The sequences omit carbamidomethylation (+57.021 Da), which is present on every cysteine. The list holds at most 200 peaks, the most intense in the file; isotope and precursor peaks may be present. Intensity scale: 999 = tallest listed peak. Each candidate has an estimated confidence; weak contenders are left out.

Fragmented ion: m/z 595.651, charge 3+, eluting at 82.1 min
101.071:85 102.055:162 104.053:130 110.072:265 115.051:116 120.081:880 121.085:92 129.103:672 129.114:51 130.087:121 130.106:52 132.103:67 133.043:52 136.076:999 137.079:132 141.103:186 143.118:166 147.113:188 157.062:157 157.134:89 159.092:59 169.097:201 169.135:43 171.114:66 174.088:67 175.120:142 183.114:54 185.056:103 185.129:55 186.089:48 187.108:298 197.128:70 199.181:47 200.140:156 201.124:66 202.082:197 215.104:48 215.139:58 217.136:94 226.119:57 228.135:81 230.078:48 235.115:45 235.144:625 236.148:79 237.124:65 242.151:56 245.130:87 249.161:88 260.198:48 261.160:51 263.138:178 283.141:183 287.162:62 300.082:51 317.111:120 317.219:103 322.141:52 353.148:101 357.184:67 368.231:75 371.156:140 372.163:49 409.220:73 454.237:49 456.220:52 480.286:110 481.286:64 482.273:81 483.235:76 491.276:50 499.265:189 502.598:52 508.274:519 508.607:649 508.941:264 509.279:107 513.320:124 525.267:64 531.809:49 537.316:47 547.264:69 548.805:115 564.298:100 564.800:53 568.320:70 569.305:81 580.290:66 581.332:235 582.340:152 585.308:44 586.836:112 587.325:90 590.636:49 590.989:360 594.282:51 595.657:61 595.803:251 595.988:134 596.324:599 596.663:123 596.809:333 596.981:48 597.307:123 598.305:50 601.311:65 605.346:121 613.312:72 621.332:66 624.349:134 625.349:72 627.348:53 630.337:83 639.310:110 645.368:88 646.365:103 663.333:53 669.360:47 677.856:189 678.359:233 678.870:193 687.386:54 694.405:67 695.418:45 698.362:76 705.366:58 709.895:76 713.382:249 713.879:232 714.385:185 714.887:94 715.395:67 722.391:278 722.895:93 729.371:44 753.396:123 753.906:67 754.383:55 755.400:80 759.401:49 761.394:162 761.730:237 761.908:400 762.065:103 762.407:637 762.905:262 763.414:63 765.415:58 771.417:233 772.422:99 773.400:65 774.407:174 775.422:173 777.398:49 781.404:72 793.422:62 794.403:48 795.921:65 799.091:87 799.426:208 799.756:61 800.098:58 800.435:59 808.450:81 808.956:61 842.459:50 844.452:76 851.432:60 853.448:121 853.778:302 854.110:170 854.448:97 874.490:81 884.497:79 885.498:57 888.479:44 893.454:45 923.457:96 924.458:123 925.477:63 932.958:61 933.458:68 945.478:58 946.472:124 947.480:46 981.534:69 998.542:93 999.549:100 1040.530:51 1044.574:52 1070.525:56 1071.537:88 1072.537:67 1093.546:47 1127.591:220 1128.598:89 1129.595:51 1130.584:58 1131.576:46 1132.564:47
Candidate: YVPANIENIFSKYAR
Reliability: 99%
Modifications: none
Theoretical neutral mass: 1783.9257 Da
Intensity explained: 39%
Backbone bonds with an ion: 11 of 14
Neutral mass: 1783.931 Da
Order not fixed by the main ion series: Y1-V2, N5-I6, Y13-A14
Peaks accounted for: [(102.055, "imm(E)"), (120.081, "imm(F)"), (121.085, "imm(F) 13C"), (129.114, "imm(R)"), (136.076, "imm(Y)"), (137.079, "imm(Y) 13C"), (175.120, "y1"), (235.144, "a2"), (236.148, "a2 13C"), (245.130, "b2-H2O"), (263.138, "b2"), (283.141, "int(PAN)"), (409.220, "y3"), (508.274, "y13^3+"), (508.607, "y13^3+ 13C"), (508.941, "y13^3+ 13C2"), (509.279, "y13^3+ 13C3"), (525.267, "int(PANIE)"), (537.316, "y4"), (564.298, "y9^2+"), (564.800, "y9^2+ 13C"), (624.349, "y5"), (625.349, "y5 13C"), (639.310, "int(PANIEN)"), (669.360, "y11-NH3^2+"), (677.856, "y11^2+"), (678.359, "y11^2+ 13C"), (713.382, "y12^2+"), (713.879, "y12^2+ 13C"), (714.385, "y12^2+ 13C2"), (714.887, "y12^2+ 13C3"), (753.396, "y6-H2O"), (754.383, "y6-NH3"), (761.394, "b13-H2O^2+"), (761.908, "y13^2+"), (762.407, "y13^2+ 13C"), (762.905, "y13^2+ 13C2"), (771.417, "y6"), (772.422, "y6 13C"), (884.497, "y7"), (885.498, "y7 13C"), (981.534, "y8-NH3"), (998.542, "y8"), (999.549, "y8 13C"), (1127.591, "y9"), (1128.598, "y9 13C"), (1129.595, "y9 13C2")]

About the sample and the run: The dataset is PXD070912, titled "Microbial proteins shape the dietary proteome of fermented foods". Sample conditions: material: tempeh; extract: SDS lysate, S-Trap tryptic peptides. Proteins were digested with trypsin. The spectra come from Orbitrap Exploris 480, and fragmentation was by HCD.